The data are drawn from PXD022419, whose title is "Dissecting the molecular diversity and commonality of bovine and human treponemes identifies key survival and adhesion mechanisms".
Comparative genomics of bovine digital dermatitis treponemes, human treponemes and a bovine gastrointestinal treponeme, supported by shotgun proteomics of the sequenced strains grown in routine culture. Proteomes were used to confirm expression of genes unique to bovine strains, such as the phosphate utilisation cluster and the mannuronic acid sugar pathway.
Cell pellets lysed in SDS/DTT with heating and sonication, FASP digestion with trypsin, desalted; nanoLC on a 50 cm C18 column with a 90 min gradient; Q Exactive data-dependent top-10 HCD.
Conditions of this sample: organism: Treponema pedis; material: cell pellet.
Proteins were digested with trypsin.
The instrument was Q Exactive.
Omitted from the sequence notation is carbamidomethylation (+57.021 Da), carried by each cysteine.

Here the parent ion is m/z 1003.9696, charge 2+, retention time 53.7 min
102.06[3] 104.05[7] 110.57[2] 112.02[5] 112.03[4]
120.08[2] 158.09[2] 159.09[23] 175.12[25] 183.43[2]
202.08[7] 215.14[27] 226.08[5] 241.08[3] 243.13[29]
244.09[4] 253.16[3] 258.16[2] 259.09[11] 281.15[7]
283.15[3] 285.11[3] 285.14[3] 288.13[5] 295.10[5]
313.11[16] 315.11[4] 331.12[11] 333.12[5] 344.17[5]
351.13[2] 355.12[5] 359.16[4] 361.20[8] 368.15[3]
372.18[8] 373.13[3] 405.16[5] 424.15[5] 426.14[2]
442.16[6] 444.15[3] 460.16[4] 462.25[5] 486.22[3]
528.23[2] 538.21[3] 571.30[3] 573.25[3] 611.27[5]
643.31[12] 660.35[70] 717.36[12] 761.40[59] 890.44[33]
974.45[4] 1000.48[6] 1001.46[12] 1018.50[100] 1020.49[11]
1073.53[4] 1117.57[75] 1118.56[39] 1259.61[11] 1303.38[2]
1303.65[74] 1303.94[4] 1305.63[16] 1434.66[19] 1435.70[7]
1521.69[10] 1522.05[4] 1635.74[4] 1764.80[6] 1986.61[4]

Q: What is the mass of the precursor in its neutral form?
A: By the relation M = (m/z − 1.00728) × 2, M is 2005.925 Da.

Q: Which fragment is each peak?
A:
y1 175.12
y2 361.20
y3 462.25
y5 660.35
y6 761.40
y7 890.44
y8 1018.50
y9 1117.57
y10 1303.65
y13 1635.74
y14 1764.80
b2 243.13
b3 372.18
b4 486.22
b5 573.25
y1-NH3 158.09
y2-NH3 344.17
y5-NH3 643.31
y8-H2O 1000.48
y8-NH3 1001.46
a2 215.14
internal NS 202.08
internal EN-H2O 226.08
internal EE-H2O 241.08
internal EN 244.09
internal EE 259.09
internal TW 288.13
internal ENS-H2O 313.11
internal NSM-H2O 315.11
internal ENS 331.12
internal NSM 333.12
internal EEN-H2O 355.12
internal QET 359.16
internal EEN 373.13
internal SMW 405.16
imm E 102.06
imm M 104.05
imm W 159.09

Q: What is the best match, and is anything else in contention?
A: LEENSMWVQETPTTWR
Probability: 99%
Runners-up: none close

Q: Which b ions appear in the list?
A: b2, b3, b4 and b5.

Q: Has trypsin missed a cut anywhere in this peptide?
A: Missed sites: 0.

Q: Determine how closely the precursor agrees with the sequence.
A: The theoretical m/z is 1003.9675, which gives an error of +2.1 ppm.

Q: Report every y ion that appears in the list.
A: y1, y2, y3, y5, y6, y7, y8, y9, y10, y13 and y14.